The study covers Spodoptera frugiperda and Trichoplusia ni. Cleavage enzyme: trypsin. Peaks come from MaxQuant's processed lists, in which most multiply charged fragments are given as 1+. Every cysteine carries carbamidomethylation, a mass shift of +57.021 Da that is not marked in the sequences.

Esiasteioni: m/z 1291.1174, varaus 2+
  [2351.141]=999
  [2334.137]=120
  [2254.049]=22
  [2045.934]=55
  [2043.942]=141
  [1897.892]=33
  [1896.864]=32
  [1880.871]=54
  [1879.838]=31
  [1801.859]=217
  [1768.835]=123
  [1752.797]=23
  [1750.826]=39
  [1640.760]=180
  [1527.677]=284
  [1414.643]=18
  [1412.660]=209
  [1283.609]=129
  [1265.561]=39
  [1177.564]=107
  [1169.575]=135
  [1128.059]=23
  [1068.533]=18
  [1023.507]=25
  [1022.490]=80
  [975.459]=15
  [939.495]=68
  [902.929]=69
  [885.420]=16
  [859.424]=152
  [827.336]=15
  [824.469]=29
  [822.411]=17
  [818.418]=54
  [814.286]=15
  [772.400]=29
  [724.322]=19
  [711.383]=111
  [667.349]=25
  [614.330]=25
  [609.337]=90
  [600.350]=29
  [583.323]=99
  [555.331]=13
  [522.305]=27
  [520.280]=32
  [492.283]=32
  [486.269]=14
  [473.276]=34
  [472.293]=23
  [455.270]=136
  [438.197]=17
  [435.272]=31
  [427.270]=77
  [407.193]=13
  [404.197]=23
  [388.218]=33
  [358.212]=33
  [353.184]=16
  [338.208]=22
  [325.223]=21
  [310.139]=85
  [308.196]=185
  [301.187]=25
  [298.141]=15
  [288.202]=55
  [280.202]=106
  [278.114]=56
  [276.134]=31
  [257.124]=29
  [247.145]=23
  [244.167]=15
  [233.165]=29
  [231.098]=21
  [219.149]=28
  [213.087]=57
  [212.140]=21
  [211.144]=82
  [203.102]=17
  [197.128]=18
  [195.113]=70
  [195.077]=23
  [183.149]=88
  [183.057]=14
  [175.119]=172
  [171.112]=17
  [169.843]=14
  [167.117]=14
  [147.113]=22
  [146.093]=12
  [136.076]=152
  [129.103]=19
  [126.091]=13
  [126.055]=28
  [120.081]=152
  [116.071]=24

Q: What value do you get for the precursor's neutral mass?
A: Subtract 1.00728 from the m/z and multiply the result by 2: 2580.220 Da.

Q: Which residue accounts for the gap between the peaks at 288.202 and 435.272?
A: The gap equals 147.070 and corresponds to phenylalanine (F), which has a residue mass of 147.068.

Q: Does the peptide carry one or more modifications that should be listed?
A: No modification to report.

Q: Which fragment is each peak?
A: 175.119 y1, 288.202 y2, 435.272 y3, 522.305 y4, 609.337 y5, 772.400 y6, 859.424 y7, 1022.490 y8, 1283.609 y10, 1527.677 y12, 1640.760 y13, 1768.835 y14, 1896.864 y15, 2043.942 y16, 2351.141 y19, 231.098 b2, 1169.575 b10, 1412.660 b12, 1750.826 y14-18, 1879.838 y15-17, 2334.137 y19-17, 213.087 b2-18, 310.139 b3-18, 407.193 b4-18, 520.280 b5-18, 667.349 b6-18, 203.102 a2, 167.117 internal-PP-28, 183.149 internal-PL-28, 195.113 internal-PP, 211.144 internal-PL, 257.124 internal-QQ, 276.134 internal-FQ, 308.196 internal-PPL, 358.212 internal-PLF, 486.269 internal-PLFQ, 583.323 internal-PPLFQ, 614.330 internal-PLFQQ, 711.383 internal-PPLFQQ, 120.081 immonium F, 136.076 immonium Y

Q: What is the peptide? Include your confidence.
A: {"ETPPLFQQIDENFYSYSSFLR": "99%"}

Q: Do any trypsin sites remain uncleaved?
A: Zero.

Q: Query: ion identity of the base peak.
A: m/z 2351.141, ion y19, the last 19 residues (PPLFQQIDENFYSYSSFLR), charge 1+.

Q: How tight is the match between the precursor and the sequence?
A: Against the calculated m/z of 1291.1159, the error is +1.2 ppm.